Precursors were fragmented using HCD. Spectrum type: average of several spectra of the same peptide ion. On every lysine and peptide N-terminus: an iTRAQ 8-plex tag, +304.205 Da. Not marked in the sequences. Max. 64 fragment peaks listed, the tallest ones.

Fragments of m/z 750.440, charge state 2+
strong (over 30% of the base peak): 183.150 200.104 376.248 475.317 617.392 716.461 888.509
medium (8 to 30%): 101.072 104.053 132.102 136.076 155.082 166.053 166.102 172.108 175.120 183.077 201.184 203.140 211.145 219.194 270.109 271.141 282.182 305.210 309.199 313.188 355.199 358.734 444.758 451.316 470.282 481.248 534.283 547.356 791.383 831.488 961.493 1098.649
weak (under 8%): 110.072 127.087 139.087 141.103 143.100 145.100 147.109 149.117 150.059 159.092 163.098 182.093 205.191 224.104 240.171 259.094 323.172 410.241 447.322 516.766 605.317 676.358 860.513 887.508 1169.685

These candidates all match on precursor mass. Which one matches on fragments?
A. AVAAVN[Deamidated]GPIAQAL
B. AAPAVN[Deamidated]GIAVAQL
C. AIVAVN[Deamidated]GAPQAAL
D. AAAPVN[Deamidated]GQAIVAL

Pick A, AVAAVN[Deamidated]GPIAQAL.

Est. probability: 0.99
Annotated peaks: 132.10 = y1, 203.14 = y2, 376.25 = b1, 475.32 = b2, 617.39 = b4, 716.46 = b5, 831.49 = b6, 888.51 = b7, 1098.65 = b9, 1169.69 = b10, 313.19 = y3-H2O, 447.32 = a2, 860.51 = a7, 270.11 = internal-N[Deamidated]GP, 271.14 = internal-AQA, 282.18 = internal-PIA, 410.24 = internal-PIAQ, 101.07 = immonium Q, 305.21 = tag ion